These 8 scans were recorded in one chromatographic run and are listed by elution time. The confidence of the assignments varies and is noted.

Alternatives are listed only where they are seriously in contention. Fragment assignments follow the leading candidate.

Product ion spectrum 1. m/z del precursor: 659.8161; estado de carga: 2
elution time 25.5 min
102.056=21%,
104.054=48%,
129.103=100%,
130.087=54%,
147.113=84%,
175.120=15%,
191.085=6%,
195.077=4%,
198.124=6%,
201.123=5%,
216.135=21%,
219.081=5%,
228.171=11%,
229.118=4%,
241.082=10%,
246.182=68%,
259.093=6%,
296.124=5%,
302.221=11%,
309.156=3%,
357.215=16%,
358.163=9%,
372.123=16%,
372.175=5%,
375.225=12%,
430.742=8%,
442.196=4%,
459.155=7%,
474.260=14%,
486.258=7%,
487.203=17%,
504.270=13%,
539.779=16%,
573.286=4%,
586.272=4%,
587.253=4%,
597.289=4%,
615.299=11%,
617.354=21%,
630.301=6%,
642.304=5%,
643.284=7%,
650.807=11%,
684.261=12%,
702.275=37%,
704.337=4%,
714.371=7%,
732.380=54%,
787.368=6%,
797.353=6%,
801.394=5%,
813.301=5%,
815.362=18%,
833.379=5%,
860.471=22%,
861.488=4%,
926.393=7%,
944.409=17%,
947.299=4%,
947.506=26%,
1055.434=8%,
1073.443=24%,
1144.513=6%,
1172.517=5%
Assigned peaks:
147.113 → y1+ +K
246.182 → y2+ +V
375.225 → y3+ +E
504.270 → y4+ +E
617.354 → y5+ +L
732.380 → y6+ +D
860.471 → y7+ +K
430.742 → y7++
947.506 → y8+ +S
474.260 → y8++
539.779 → y9++ +M
241.082 → b2+ +(-17.03)-QE
372.123 → b3+ +M
459.155 → b4+ +S
587.253 → b5+ +K
702.275 → b6+ +D
815.362 → b7+ +L
944.409 → b8+ +E
1073.443 → b9+ +E
1172.517 → b10+ +V
129.103 → y1-H2O+
130.087 → y1-NH3+
228.171 → y2-H2O+
357.215 → y3-H2O+
486.258 → y4-H2O+
714.371 → y6-H2O+
684.261 → b6-H2O+
797.353 → b7-H2O+
926.393 → b8-H2O+
1055.434 → b9-H2O+
787.368 → a7+
650.807 → precursor-H2O++
191.085 → int. MS-CO
198.124 → int. SK-H2O
201.123 → int. DL-CO
216.135 → int. SK
219.081 → int. MS
229.118 → int. DL
259.093 → int. EE
358.163 → int. DLE
487.203 → int. DLEE
102.056 → imm E
104.054 → imm M
Call: (-17.03)-QEMSKDLEEVK (confidence 99%)
Explained intensity: 88%

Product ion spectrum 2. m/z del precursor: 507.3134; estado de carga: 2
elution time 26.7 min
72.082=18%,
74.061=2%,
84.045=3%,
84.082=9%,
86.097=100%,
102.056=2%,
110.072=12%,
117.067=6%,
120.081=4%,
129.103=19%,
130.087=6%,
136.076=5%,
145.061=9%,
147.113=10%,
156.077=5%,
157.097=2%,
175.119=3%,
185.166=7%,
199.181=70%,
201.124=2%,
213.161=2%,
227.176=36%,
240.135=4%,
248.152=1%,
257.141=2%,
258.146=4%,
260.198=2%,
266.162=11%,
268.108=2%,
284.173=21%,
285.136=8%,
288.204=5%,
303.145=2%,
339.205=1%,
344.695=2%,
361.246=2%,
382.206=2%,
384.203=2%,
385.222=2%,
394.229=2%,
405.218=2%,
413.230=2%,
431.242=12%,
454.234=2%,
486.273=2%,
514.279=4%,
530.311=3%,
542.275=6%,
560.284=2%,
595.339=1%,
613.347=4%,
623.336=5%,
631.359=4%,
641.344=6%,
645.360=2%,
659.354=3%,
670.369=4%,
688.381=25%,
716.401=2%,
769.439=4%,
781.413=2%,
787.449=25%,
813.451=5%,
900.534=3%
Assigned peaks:
147.113 → y1+ +K
284.173 → y2+ +H
431.242 → y3+ +F
530.311 → y4+ +V
631.359 → y5+ +T
688.381 → y6+ +G
344.695 → y6++
787.449 → y7+ +V
394.229 → y7++
900.534 → y8+ +L
227.176 → b2+ +LL
129.103 → y1-H2O+
130.087 → y1-NH3+
266.162 → y2-H2O+
413.230 → y3-H2O+
613.347 → y5-H2O+
670.369 → y6-H2O+
769.439 → y7-H2O+
385.222 → y7-H2O++
199.181 → a2+
157.097 → int. VG
185.166 → int. LV-CO
201.124 → int. TV
213.161 → int. LV
240.135 → int. VGT-H2O
257.141 → int. FH-CO
258.146 → int. VGT
285.136 → int. FH
384.203 → int. VFH
405.218 → int. GTVF
72.082 → imm V
74.061 → imm T
84.082 → imm K-NH3
86.097 → imm L/I
110.072 → imm H
120.081 → imm F
Call: LLVGTVFHK (confidence 99%)
Explained intensity: 83%

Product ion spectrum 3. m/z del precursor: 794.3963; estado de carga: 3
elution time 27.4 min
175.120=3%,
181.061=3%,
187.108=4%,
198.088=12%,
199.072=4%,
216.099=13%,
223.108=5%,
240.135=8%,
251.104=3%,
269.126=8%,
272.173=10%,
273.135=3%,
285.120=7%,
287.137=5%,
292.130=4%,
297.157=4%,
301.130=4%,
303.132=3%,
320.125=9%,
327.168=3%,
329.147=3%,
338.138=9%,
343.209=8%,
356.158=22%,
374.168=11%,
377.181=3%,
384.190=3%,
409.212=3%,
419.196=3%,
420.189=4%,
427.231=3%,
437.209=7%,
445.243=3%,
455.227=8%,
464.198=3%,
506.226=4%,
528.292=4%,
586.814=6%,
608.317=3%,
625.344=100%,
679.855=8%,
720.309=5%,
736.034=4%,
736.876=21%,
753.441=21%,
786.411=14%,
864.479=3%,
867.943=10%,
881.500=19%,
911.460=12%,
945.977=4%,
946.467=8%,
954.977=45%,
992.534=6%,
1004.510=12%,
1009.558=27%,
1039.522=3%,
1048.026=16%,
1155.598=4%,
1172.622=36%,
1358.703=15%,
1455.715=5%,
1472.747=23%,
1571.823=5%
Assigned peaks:
175.120 → y1+ +R
272.173 → y2+ +P
343.209 → y3+ +A
528.292 → y5+ +GQ
625.344 → y6+ +P
753.441 → y7+ +K
881.500 → y8+ +Q
1009.558 → y9+ +Q
1172.622 → y10+ +Y
586.814 → y10++
1358.703 → y11+ +W
679.855 → y11++
1472.747 → y12+ +N
736.876 → y12++
1571.823 → y13+ +V
786.411 → y13++
867.943 → y14++ +Y
911.460 → y15++ +S
954.977 → y16++ +S
1004.510 → y17++ +V
1048.026 → y18++ +S
287.137 → b3+ +ASQ
374.168 → b4+ +S
608.317 → y6-NH3+
864.479 → y8-NH3+
992.534 → y9-NH3+
1155.598 → y10-NH3+
1455.715 → y12-NH3+
945.977 → y16-H2O++
946.467 → y16-NH3++
1039.522 → y18-NH3++
269.126 → b3-H2O+
356.158 → b4-H2O+
455.227 → b5-H2O+
187.108 → int. SV
198.088 → int. SQ-H2O
216.099 → int. SQ
223.108 → int. SY-CO
251.104 → int. SY
273.135 → int. NW-CO
285.120 → int. SQS-H2O
292.130 → int. YQ
297.157 → int. QAP
301.130 → int. NW
303.132 → int. SQS
320.125 → int. SSY-H2O
338.138 → int. SSY
377.181 → int. YVN
420.189 → int. YQQ
464.198 → int. NWY
Call: ASQSVSSYVNWYQQKPGQAPR (confidence 99%)
Explained intensity: 91%

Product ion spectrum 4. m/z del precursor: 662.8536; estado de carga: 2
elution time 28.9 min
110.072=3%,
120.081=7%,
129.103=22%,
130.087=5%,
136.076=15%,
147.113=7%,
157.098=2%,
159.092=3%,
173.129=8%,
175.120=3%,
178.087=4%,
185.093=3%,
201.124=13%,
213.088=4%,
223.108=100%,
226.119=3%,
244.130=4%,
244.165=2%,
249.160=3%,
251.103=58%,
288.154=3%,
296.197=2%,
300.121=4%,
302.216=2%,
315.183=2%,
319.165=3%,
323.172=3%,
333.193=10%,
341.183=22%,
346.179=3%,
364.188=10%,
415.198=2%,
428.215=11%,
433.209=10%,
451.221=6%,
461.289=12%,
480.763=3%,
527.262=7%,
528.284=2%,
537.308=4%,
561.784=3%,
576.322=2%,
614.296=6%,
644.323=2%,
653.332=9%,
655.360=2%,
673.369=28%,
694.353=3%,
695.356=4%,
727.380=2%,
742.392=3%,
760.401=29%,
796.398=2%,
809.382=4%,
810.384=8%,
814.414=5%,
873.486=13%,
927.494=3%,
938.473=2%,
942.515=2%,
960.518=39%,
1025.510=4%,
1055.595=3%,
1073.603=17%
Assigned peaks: none
Call: none found

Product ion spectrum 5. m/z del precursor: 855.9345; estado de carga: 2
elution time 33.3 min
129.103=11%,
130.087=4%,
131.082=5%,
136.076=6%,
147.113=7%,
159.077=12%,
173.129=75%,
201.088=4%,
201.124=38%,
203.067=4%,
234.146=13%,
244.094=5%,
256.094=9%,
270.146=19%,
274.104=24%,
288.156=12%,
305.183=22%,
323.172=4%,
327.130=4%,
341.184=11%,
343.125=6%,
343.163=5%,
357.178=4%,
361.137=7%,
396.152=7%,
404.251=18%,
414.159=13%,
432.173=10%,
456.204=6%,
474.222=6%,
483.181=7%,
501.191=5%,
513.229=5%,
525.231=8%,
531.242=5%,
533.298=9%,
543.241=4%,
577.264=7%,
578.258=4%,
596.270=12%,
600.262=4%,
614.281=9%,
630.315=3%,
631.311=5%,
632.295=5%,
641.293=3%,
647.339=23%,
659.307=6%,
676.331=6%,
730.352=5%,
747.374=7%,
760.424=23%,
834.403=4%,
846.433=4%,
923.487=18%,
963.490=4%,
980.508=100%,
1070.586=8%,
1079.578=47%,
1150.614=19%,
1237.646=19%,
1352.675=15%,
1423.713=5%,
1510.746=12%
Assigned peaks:
147.113 → y1+ +K
234.146 → y2+ +S
305.183 → y3+ +A
404.251 → y4+ +V
533.298 → y5+ +E
647.339 → y6+ +N
760.424 → y7+ +L
923.487 → y8+ +Y
980.508 → y9+ +G
1079.578 → y10+ +V
1150.614 → y11+ +A
1237.646 → y12+ +S
1352.675 → y13+ +D
1423.713 → y14+ +A
1510.746 → y15+ +S
201.124 → b2+ +SI
288.156 → b3+ +S
474.222 → b5+ +AD
632.295 → b7+ +SA
129.103 → y1-H2O+
130.087 → y1-NH3+
630.315 → y6-NH3+
963.490 → y9-NH3+
270.146 → b3-H2O+
341.184 → b4-H2O+
543.241 → b6-H2O+
614.281 → b7-H2O+
173.129 → a2+
131.082 → int. SA-CO
159.077 → int. SA
203.067 → int. DS
244.094 → int. NE
256.094 → int. SAD-H2O
274.104 → int. SAD
343.163 → int. NEV
357.178 → int. LNE
361.137 → int. SADS
136.076 → imm Y
Call: SISADSAVGYLNEVASK (confidence 99%)
Explained intensity: 80%

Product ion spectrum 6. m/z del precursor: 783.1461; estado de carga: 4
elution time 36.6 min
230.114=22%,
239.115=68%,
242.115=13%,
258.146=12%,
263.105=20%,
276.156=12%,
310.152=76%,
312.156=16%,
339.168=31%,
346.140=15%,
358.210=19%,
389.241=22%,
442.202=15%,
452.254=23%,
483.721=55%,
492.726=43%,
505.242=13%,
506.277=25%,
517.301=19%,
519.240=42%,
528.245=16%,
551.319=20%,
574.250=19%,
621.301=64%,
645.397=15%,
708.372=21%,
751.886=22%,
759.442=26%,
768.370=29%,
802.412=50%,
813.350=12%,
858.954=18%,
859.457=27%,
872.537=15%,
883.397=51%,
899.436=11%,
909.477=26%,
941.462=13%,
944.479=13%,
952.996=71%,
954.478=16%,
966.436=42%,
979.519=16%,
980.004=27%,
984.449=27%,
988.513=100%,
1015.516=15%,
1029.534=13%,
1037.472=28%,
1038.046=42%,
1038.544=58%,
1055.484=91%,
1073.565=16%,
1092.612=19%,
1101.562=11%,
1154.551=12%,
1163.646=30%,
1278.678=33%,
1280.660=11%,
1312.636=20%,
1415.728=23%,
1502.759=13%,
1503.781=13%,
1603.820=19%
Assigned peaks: none
Call: not identified

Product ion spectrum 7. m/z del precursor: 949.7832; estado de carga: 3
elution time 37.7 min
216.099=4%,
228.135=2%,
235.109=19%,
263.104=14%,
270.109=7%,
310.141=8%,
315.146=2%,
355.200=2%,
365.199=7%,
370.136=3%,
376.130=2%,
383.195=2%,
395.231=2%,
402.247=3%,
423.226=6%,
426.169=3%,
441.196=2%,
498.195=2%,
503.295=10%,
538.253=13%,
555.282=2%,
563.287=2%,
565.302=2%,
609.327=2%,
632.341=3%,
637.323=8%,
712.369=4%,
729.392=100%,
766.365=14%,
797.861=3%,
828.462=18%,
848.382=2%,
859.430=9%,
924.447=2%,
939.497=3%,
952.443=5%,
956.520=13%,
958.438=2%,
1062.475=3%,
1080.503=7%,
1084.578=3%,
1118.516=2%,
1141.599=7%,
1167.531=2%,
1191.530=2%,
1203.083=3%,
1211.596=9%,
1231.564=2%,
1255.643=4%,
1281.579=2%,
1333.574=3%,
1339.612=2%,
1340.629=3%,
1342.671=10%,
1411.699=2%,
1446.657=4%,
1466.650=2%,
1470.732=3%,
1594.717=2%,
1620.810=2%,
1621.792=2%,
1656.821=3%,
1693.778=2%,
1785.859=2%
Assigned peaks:
402.247 → y3+ +NIR
503.295 → y4+ +T
632.341 → y5+ +E
729.392 → y6+ +P
365.199 → y6++
828.462 → y7+ +V
956.520 → y8+ +Q
1084.578 → y9+ +Q
1141.599 → y10+ +G
1255.643 → y11+ +N
1342.671 → y12+ +S
1470.732 → y13+ +Q
1656.821 → y14+ +W
1785.859 → y15+ +E
1211.596 → y21++
263.104 → b2+ +DF
426.169 → b3+ +Y
848.382 → b7+
1062.475 → b9+ +DV
1191.530 → b10+ +E
712.369 → y6-NH3+
939.497 → y8-NH3+
1203.083 → y21-NH3++
235.109 → a2+
216.099 → int. QS
228.135 → int. QV
310.141 → int. PPD
315.146 → int. WQ
423.226 → int. PPDI
538.253 → int. PPDID
555.282 → int. PETNI
637.323 → int. PPDIDV
Call: DFYPPDIDVEWQSNGQQVPETNIR (confidence 99%)
Explained intensity: 73%

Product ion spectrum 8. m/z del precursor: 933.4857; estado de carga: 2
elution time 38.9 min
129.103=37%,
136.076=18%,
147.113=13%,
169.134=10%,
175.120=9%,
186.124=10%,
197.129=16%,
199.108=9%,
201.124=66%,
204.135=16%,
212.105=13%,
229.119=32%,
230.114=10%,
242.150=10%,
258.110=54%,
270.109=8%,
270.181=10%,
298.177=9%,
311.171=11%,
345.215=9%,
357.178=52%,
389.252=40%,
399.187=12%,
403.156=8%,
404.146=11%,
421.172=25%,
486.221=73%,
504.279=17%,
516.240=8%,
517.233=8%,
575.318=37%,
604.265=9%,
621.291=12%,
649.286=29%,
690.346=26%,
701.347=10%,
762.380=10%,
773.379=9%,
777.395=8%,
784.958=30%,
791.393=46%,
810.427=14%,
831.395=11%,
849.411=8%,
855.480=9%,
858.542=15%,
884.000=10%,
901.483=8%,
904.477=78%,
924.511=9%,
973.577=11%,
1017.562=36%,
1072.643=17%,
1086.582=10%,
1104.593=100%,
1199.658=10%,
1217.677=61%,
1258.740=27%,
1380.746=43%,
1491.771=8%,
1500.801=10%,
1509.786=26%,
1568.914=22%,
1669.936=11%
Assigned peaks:
147.113 → y1+ +K
204.135 → y2+ +G
389.252 → y4+ +GK
504.279 → y5+ +D
575.318 → y6+ +A
690.346 → y7+ +D
791.393 → y8+ +T
904.477 → y9+ +L
1017.562 → y10+ +I
1104.593 → y11+ +S
1217.677 → y12+ +L
1380.746 → y13+ +Y
1509.786 → y14+ +E
229.119 → b2+ +DI
357.178 → b3+ +Q
486.221 → b4+ +E
649.286 → b5+ +Y
849.411 → b7+ +LS
129.103 → y1-H2O+
186.124 → y2-H2O+
773.379 → y8-H2O+
1086.582 → y11-H2O+
1199.658 → y12-H2O+
1491.771 → y14-H2O+
810.427 → y15-H2O++
831.395 → b7-H2O+
201.124 → a2+
621.291 → a5+
230.114 → int. QE-CO
242.150 → int. IQ
258.110 → int. QE
421.172 → int. QEY
136.076 → imm Y
Call: DIQEYLSILTDADGKGK (confidence 99%)
Explained intensity: 74%

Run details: Source species: Ursus arctos arctos. The protein sample was treated with trypsin for digestion. Instrument: Q Exactive HF (fragmentation by HCD).